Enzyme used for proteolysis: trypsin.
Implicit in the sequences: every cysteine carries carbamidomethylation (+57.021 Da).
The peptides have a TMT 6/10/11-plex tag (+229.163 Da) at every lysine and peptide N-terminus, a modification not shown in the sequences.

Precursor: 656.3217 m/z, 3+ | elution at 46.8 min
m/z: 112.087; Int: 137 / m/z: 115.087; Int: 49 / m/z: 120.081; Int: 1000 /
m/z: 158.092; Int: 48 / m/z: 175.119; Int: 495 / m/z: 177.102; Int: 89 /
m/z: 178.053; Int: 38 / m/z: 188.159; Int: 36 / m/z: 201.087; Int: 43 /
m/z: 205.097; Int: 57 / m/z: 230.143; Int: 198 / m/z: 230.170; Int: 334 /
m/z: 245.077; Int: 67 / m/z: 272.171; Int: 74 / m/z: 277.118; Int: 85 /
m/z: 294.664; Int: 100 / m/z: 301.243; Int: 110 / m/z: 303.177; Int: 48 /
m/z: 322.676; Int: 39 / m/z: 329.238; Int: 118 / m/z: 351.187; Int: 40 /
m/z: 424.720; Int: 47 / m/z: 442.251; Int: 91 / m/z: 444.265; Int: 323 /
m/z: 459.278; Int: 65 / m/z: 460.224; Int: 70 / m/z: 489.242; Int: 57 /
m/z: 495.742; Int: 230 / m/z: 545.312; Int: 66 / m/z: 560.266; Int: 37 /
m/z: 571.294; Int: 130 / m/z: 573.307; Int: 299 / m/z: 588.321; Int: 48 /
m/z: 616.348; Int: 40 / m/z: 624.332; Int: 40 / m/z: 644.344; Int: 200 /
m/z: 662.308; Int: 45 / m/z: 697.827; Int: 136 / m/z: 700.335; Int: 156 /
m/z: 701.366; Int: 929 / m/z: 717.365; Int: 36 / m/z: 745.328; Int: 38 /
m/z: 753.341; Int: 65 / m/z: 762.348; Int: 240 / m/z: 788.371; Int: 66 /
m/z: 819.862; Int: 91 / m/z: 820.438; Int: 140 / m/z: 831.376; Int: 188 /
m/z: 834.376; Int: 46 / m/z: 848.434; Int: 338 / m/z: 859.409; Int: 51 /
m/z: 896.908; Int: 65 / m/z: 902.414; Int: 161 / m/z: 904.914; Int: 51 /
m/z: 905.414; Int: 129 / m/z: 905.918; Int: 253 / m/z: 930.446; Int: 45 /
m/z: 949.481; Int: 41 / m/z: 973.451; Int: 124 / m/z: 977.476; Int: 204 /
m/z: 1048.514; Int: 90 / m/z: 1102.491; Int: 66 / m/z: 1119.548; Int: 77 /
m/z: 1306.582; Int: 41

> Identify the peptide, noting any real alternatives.
VDEAGFEAAMEEQRR
Estimated probability: 99%
Next best: none found

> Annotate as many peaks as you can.
immonium R-NH3 at 112.087, immonium F at 120.081, y1-NH3 at 158.092, y1 at 175.119, internal-GF-CO at 177.102, internal-EA at 201.087, internal-GF at 205.097, y3(2+) at 230.143, cleaved tag at 230.170, internal-DE at 245.077, internal-FE at 277.118, y4(2+) at 294.664, a1 at 301.243, b1 at 329.238, y3-NH3 at 442.251, b2 at 444.265, y3 at 459.278, y7(2+) at 460.224, y8(2+) at 495.742, a3 at 545.312, y9(2+) at 560.266, y4-NH3 at 571.294, b3 at 573.307, y4 at 588.321, a4 at 616.348, b4 at 644.344, y11(2+) at 662.308, y12(2+) at 697.827, y5-NH3 at 700.335, b5 at 701.366, y5 at 717.365, y13-H2O(2+) at 753.341, y13(2+) at 762.348, y14(2+) at 819.862, a6 at 820.438, y6-NH3 at 831.376, b6 at 848.434, y7-NH3 at 902.414, a7 at 949.481, y8-NH3 at 973.451, b7 at 977.476, b8 at 1048.514, y9-NH3 at 1102.491, b9 at 1119.548, y11-NH3 at 1306.582

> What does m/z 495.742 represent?
The ion at m/z 495.742 is y8(2+), corresponding to the last 8 residues (AAMEEQRR), charge 2+.

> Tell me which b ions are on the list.
b1, b2, b3, b4, b5, b6, b7, b8 and b9.

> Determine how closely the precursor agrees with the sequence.
The theoretical m/z is 656.3212, which gives an error of +0.8 ppm.

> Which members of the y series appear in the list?
y1, y3, y4, y5, y7, y8, y9, y11, y12, y13 and y14.